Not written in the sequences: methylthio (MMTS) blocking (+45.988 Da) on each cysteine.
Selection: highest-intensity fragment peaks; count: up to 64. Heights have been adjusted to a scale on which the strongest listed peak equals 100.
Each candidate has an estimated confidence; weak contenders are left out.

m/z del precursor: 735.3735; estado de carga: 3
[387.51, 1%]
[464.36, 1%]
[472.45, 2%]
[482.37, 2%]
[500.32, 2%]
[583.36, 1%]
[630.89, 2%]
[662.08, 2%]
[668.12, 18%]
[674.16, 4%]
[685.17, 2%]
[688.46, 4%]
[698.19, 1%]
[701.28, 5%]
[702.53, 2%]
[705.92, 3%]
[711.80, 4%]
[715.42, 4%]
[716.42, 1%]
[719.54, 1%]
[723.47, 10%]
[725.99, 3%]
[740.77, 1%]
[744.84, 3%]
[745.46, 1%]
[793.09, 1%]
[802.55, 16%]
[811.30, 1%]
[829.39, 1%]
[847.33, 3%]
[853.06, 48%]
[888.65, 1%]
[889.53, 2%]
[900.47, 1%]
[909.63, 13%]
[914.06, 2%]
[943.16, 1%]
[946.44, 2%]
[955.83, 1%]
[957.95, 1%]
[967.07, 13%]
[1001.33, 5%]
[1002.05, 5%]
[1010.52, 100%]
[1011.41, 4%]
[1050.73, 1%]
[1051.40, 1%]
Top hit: ALSDLTDIDEETLNRLETR (high)
Mods: none | Calculated mass: 2203.0968 Da | Intensity explained: 72% | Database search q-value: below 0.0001 | Source protein: Laminin subunit gamma-2 (BEMITA_LOCUS5419, A0A9P0G4M0) | Location: 1232-1250 | Species: Bemisia tabaci | Stretches of unproven order: I8-R19
Matched peaks: 1010.52 -> y17++ | 853.06 -> y14++ | 668.12 -> y17-H2O+++ | 802.55 -> y13++ | 967.07 -> y16++ | 909.63 -> y15++ | 711.80 -> y18+++ | 744.84 -> y12++ | 482.37 -> b5-H2O

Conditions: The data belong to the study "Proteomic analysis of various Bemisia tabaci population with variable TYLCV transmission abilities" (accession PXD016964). The sample is from Bemisia tabaci. Whole-body proteomes of nine laboratory-reared whitefly populations from two cryptic species (MEAM1 and MED) differing in their ability to transmit Tomato yellow leaf curl virus were compared. The aim was to find insect and bacterial symbiont proteins associated with efficient virus transmission, with three biological and three technical replicates per population. Sample conditions: material: whole adult insects; medium: cotton seedlings. Protease for the digest: trypsin. The mass spectrometer used for acquisition was LTQ Orbitrap Velos. Low-resolution MS/MS; allow 0.5 m/z on fragment masses.